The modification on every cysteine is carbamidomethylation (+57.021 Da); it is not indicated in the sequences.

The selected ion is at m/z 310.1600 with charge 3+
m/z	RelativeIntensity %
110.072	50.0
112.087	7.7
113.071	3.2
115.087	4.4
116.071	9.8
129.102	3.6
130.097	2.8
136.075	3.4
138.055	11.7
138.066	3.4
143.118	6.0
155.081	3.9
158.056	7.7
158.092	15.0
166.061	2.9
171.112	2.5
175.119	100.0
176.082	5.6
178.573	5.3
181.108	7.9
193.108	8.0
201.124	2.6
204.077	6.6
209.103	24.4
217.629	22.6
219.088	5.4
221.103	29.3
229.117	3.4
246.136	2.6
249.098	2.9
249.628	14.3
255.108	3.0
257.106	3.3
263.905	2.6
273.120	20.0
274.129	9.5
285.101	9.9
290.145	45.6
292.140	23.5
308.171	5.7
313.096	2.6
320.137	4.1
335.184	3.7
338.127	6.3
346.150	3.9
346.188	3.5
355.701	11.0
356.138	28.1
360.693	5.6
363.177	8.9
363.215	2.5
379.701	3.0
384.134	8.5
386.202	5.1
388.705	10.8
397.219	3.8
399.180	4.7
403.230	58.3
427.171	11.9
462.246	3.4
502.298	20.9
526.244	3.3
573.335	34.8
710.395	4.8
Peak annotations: imm(H) (110.072); imm(R-NH3) (112.087); internal AV-CO (143.118); b2-CH4SO (155.081); y1-NH3 (158.092); internal AV (171.112); y1 (175.119); b3^2 (178.573); internal HA-CO (181.108); internal ID-CO (201.124); internal HA (209.103); internal ID (229.117); internal M(ox)H-CO (257.106); y2-NH3 (273.120); internal M(ox)H (285.101); y2 (290.145); b3-CH4SO (292.140); internal HAV (308.171); b3-H2O (338.127); y6^2 (355.701); b3 (356.138); b4-CH4SO (363.177); y3-NH3 (386.202); a4 (399.180); y3 (403.230); b4 (427.171); b5-CH4SO (462.246); y4 (502.298); b5 (526.244); y5 (573.335); y6 (710.395)
Peptide call: AM(ox)HAVIDR 99%
Molecular formula: C38H65N13O12S; Calculated monoisotopic mass: 927.4596 Da; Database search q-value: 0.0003; Protein match: Ribulose bisphosphate carboxylase large chain (rbcL, O03042); Position in protein: 296-303; Neutral mass: 927.458 Da

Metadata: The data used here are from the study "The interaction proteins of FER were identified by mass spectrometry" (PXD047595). Sample species: Arabidopsis thaliana. The sample: genotype: FER-GFP transgenic; treatment: FER-GFP pull-down. The protease here was trypsin. The mass spectrometer used was Q Exactive Plus, with HCD as the fragmentation method.